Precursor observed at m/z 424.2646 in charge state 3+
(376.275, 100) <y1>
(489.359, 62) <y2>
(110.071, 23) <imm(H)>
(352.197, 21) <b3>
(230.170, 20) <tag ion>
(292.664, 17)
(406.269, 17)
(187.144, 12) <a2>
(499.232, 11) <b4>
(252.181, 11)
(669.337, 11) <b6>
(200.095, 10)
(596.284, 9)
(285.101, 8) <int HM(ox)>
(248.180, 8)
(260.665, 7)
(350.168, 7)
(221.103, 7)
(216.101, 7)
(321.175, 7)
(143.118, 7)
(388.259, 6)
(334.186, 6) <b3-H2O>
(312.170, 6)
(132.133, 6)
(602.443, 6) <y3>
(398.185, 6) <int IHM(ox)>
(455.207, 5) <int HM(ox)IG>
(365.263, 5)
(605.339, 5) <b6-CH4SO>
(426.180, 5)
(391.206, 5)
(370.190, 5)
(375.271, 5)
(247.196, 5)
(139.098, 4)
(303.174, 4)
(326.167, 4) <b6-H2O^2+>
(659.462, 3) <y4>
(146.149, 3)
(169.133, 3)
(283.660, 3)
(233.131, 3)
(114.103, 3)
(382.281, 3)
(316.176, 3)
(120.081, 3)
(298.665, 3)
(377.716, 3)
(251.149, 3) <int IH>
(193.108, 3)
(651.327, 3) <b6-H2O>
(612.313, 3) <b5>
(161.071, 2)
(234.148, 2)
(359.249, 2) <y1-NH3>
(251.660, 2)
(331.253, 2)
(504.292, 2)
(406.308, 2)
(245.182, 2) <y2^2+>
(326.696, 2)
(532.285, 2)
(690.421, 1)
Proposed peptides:
#1 TIHM(ox)IGLLK(tmt) | very strong, 99%
Mods: oxidation on M4 and a TMT 6/10/11-plex tag on K9
Molecular formula: C55[13C]4H104N13[15N]O14S
Theoretical neutral mass: 1269.7682 Da
Precursor mass error: +3.0 ppm
Intensity explained: 59%
Backbone bonds with an ion: 6 of 8
From protein: Eukaryotic translation initiation factor 3 subunit C (PF3D7_1206200, Q8I5Y3)
Protein positions: 500-508
Precursor neutral mass: 1269.772 Da
Order taken from the database: T1-H3

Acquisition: Sample: Plasmodium falciparum. The sample: material: schizont-infected erythrocytes; genotype: PfAIP-2xFKBP-GFP with mCherry-FRB-BirA* ligase; extract: streptavidin enrichment of biotinylated proteins; method: TMT labelling, nanoLC-MS/MS Q Exactive Plus, positive DDA; mixed samples: rapalog-treated and untreated. Enzymatic digestion was performed using trypsin.